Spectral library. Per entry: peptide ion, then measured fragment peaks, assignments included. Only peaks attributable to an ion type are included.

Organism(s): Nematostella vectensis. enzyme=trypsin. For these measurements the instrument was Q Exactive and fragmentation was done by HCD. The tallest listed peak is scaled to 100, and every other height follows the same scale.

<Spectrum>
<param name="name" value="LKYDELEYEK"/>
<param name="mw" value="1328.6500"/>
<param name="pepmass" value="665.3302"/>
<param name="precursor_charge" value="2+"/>
<mz>102.055 129.102 130.086 136.076 147.113 242.186 258.143 276.155 405.248 439.219 568.263 600.278 608.789 681.347 810.387 925.417 1088.478</mz>
<h>5 100 7 15 12 10 4 2 3 7 3 2 13 3 3 9 28</h>
<label>"imm. E" "y1-18" "y1-17" "imm. Y" "y1" "b2" "y2-18" "y2" "b3" "y3" "y4" "y9-17^2" "y9^2" "y5" "y6" "y7" "y8"</label>
</Spectrum>
Confidence in the match: confident

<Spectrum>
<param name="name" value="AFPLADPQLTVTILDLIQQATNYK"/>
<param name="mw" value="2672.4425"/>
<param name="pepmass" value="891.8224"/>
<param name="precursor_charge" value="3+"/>
<mz>191.118 211.144 215.139 219.112 229.119 242.150 257.124 282.183 310.176 339.201 342.202 397.208 407.194 424.216 500.287 525.266 596.301 707.338 724.362 835.395 852.420 965.509 1078.582 1193.604 1306.707</mz>
<h>59 19 23 19 17 20 21 20 88 20 23 100 20 32 17 80 69 19 71 36 85 79 22 87 78</h>
<label>"a2" "int(PL)" "int(LT)" "b2" "int(LD)" "int(QL)" "int(QQ)" "int(PLA)" "y2" "int(PQL)" "int(ILD)" "int(PLAD)" "y3-17" "y3" "b5" "y4" "y5" "y6-17" "y6" "y7-17" "y7" "y8" "y9" "y10" "y11"</label>
</Spectrum>
Confidence in the match: confident

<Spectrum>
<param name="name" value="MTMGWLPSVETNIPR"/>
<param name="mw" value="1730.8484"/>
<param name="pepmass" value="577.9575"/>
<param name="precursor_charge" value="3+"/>
<mz>157.098 159.092 167.081 175.119 183.149 185.092 201.123 205.100 211.144 215.085 229.118 233.095 244.108 255.145 266.150 272.172 284.160 290.117 300.171 357.192 375.148 385.254 413.205 421.157 476.196 488.232 497.771 499.300 506.775 600.346 607.236 702.307 711.380 720.319 729.389 828.458 897.475 915.489 994.530 1012.540</mz>
<h>21 64 25 24 16 32 12 39 10 18 10 33 33 26 17 86 9 10 9 8 39 16 11 8 8 12 12 43 44 94 15 16 21 22 100 51 9 53 34 61</h>
<label>"int(PS-28)" "imm. W" "int(PS-18)" "y1" "int(LP-28)" "int(PS)" "int(VE-28)" "a2" "int(LP)" "b2-18" "int(VE)" "b2" "int(GW)" "y2-17" "int(PSV-18)" "y2" "int(PSV)" "int(TMG)" "int(WL)" "int(GWL)" "int(MGW)" "y3" "int(PSVE)" "b4" "int(TMGW)" "int(MGWL)" "y9-18^2" "y4" "y9^2" "y5" "b5" "b6-18" "y6-18" "b6" "y6" "y7" "y8-18" "y8" "y9-18" "y9"</label>
</Spectrum>
Confidence in the match: confident

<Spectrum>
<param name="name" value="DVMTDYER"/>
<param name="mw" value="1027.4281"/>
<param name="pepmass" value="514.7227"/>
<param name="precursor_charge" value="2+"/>
<mz>72.081 74.061 84.045 88.040 102.055 104.053 136.076 175.119 187.108 215.103 467.225 582.251 683.299 814.339</mz>
<h>95 10 34 7 17 40 100 38 98 30 16 12 28 26</h>
<label>"imm. V" "imm. T" "imm. E-18" "a1" "imm. E" "imm. M" "imm. Y" "y1" "a2" "b2" "y3" "y4" "y5" "y6"</label>
</Spectrum>
Confidence in the match: confident

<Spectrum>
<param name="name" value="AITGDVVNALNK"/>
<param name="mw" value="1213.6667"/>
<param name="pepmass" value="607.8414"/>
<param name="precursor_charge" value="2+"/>
<mz>84.081 86.097 129.102 130.087 131.081 147.113 157.134 159.077 185.129 187.108 214.118 215.103 215.139 244.129 261.155 272.123 274.104 285.156 286.176 299.172 373.171 374.238 440.213 445.277 506.776 542.293 557.291 559.318 563.313 598.831 599.332 658.388 757.458 872.490 929.504 1012.538 1013.530 1030.551</mz>
<h>23 55 13 1 3 5 100 7 43 2 1 1 4 2 14 3 19 2 5 4 5 5 1 6 1 1 1 15 1 2 2 20 8 7 16 1 2 28</h>
<label>"imm. K-17" "imm. L/I" "y1-18" "y1-17" "int(TG-28)" "y1" "a2" "int(TG)" "b2" "int(DV-28)" "int(VN)" "int(DV)" "int(IT)" "y2-17" "y2" "int(GDV)" "int(TGD)" "int(VNA)" "b3" "int(NAL)" "int(TGDV)" "y3" "b5-18" "y4" "y10-18^2" "y5-17" "b6" "y5" "y11-18^2" "parent-18^2" "parent-17^2" "y6" "y7" "y8" "y9" "y10-18" "y10-17" "y10"</label>
</Spectrum>
Confidence in the match: confident